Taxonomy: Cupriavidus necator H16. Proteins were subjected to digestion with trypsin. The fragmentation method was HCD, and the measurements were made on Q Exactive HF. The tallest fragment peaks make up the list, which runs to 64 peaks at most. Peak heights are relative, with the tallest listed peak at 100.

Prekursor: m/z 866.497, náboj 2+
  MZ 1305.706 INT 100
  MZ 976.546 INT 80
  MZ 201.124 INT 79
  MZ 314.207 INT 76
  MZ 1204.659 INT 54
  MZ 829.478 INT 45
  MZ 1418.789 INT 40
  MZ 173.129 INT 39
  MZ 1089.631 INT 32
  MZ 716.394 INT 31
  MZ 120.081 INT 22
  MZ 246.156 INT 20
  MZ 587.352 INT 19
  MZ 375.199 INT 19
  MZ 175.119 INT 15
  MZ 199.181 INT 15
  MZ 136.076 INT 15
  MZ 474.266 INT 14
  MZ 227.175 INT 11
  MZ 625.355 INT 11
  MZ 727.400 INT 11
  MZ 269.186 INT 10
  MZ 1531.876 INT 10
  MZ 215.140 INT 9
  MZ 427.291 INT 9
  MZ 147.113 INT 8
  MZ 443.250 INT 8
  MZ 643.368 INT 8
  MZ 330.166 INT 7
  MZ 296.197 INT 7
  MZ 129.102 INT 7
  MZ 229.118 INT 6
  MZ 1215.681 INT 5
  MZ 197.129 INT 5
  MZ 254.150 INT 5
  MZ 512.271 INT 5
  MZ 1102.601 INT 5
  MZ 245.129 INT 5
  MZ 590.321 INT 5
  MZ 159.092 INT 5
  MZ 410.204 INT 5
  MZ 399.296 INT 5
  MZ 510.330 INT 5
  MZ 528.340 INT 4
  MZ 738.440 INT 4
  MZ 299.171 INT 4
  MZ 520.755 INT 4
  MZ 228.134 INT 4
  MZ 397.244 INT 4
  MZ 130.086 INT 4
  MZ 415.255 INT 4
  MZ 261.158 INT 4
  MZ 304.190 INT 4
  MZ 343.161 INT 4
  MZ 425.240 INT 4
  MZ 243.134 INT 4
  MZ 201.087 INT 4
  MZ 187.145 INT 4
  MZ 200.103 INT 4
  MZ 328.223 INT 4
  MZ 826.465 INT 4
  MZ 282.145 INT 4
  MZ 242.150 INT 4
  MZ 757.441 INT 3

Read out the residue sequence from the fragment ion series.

The precursor, m/z 866.497 with charge state 2+, has neutral mass 1730.979 Da.

The y-ion series, read from the C-terminus, with a start of 19.018 (water plus a proton):
y1 175.119: +156.101 = R
y2 246.156: +71.037 = A
y3 375.199: +129.043 = E
y4 474.266: +99.067 = V
y5 587.352: +113.086 = L/I
y6 716.394: +129.042 = E
y7 829.478: +113.084 = L/I
y8 976.546: +147.068 = F
y9 1089.631: +113.085 = L/I
y10 1204.659: +115.028 = D
y11 1305.706: +101.047 = T
y12 1418.789: +113.083 = L/I
y13 1531.876: +113.087 = L/I
From the end of the y ladder to the whole peptide (MH+): 200.11 = perhaps L/I + S, or T + V (order unknown)

b series, reading in from the N-terminus, initial value a proton (1.007):
b2 201.124: +200.117 = perhaps L/I + S, or T + V (order unknown)
b3 314.207: +113.083 = L/I
b4 427.291: +113.084 = L/I
b5 528.340: +101.049 = T
b6 643.368: +115.028 = D

The steps fix [200.117 Da]LLTDLFLELVEAR, where a mass stands for residues that they leave open. Each L may be isoleucine.

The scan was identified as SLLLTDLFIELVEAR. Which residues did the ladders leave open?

SL weighs 200.116, for the gap of 200.117.
Calculated mass 1730.982 Da; observed 1730.979 Da.

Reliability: high, 99%
Fragment matches:
imm(F)	120.081
a2	173.129
y1	175.119
LT-CO internal	187.145
LT-H2O internal	197.129
LL-CO internal	199.181
EA internal	201.087
b2	201.124
LT internal	215.140
LL internal	227.175
DL internal	229.118
IE internal	243.134
y2	246.156
LF internal	261.158
b3-H2O	296.197
b3	314.207
LLT internal	328.223
LTD internal	330.166
y3	375.199
a4	399.296
b4	427.291
LLTD internal	443.250
y4	474.266
b5-H2O	510.330
b5	528.340
y5	587.352
b6-H2O	625.355
b6	643.368
y6	716.394
b7-H2O	738.440
y13-H2O++	757.441
y7	829.478
y8	976.546
y9	1089.631
y10	1204.659
y11	1305.706
y12	1418.789
y13	1531.876